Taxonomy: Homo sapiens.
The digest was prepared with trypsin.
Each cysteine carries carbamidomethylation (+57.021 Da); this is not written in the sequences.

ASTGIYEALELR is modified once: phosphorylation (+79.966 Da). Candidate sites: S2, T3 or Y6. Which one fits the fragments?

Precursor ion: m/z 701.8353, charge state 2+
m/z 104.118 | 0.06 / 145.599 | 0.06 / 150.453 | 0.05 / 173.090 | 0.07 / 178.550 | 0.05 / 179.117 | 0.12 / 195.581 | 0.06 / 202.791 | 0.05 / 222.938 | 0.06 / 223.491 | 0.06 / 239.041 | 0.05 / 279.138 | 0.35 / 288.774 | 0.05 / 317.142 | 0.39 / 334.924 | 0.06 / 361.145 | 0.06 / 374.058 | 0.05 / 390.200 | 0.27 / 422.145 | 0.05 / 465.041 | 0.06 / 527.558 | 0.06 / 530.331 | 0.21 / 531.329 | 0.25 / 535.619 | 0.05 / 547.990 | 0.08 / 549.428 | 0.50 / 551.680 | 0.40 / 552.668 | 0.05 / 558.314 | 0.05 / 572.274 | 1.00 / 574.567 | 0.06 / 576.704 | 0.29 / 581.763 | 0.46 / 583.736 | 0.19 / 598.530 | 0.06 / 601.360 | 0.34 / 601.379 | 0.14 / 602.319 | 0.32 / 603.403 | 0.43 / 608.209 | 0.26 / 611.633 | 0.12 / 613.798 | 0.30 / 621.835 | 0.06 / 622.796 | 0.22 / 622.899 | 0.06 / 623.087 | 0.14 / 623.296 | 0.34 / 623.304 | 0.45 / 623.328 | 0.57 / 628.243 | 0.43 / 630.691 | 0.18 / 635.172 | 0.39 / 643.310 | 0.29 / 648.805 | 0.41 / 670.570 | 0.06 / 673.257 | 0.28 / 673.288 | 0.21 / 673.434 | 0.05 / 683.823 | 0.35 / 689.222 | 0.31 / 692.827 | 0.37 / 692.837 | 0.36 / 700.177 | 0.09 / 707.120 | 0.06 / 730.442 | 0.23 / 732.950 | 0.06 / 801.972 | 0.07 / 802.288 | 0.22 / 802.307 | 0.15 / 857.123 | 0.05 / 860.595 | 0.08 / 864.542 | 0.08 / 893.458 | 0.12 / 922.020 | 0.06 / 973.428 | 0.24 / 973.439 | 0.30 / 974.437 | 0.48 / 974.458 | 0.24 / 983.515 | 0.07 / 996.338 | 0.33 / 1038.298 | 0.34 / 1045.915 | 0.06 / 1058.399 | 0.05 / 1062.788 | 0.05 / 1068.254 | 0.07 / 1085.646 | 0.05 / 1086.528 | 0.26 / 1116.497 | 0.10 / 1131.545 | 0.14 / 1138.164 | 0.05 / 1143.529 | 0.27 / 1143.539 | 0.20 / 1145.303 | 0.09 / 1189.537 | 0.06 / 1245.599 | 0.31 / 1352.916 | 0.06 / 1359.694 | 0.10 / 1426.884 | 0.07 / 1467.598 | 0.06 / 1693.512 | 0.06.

It sits on Y6: ASTGIY(ph)EALELR. Ion(s) b4 at 317.142, y9 2+ at 572.274 and y7 at 973.439: match for Y6, no match for T3. Ion evidence (b4 at 317.142, y9 2+ at 572.274 and y7 at 973.439) fits Y6, not S2.

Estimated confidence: 99%
Fragment matches:
mz,ion
572.274,y9 2+
317.142,b4
692.827,parent-H2O 2+
601.360,y5
613.798,y10-H2O 2+
973.439,y7
673.257,b6
1086.528,y8
622.796,y10 2+
530.331,y4
1143.539,y9
802.307,b7